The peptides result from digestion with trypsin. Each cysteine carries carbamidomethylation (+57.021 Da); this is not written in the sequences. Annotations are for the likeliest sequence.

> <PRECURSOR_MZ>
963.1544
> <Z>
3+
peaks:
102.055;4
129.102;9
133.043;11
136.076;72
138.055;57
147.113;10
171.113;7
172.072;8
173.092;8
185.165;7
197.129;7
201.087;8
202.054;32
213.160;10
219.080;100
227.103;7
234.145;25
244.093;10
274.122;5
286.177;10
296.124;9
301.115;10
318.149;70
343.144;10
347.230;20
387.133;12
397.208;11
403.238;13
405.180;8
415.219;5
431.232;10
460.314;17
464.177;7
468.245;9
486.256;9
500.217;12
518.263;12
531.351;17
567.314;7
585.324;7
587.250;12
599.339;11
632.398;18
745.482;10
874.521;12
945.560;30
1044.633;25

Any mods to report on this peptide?
Yes. Modification entry: oxidation on M2.

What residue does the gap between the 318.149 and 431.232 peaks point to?
Gap: 113.083 | Match: leucine or isoleucine (L/I) | Residue mass: 113.084

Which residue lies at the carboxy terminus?
K = lysine.

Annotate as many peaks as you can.
147.113 is y1 +K | 234.145 is y2 +S | 347.230 is y3 +L | 460.314 is y4 +L | 531.351 is y5 +A | 632.398 is y6 +T | 745.482 is y7 +I | 874.521 is y8 +E | 945.560 is y9 +A | 1044.633 is y10 +V | 219.080 is b2 +AM(ox) | 318.149 is b3 +V | 431.232 is b4 +I | 518.263 is b5 +S | 129.102 is y1-H2O | 403.238 is a4 | 171.113 is int. VA | 172.072 is int. GN | 173.092 is int. TA | 185.165 is int. VI-CO | 201.087 is int. AE | 213.160 is int. VI | 227.103 is int. PE | 244.093 is int. NE | 274.122 is int. CL | 286.177 is int. ITA | 301.115 is int. GNE | 387.133 is int. PEC | 415.219 is int. AEIT | 464.177 is int. YGNE | 500.217 is int. PECL | 587.250 is int. PECLS | 102.055 is Imm-E | 133.043 is Imm-C(cam) | 136.076 is Imm-Y

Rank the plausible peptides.
AM(ox)VISPECLSYYGNEIVAEITALLSK (prob. 99%)

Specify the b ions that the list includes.
b2, b3, b4 and b5.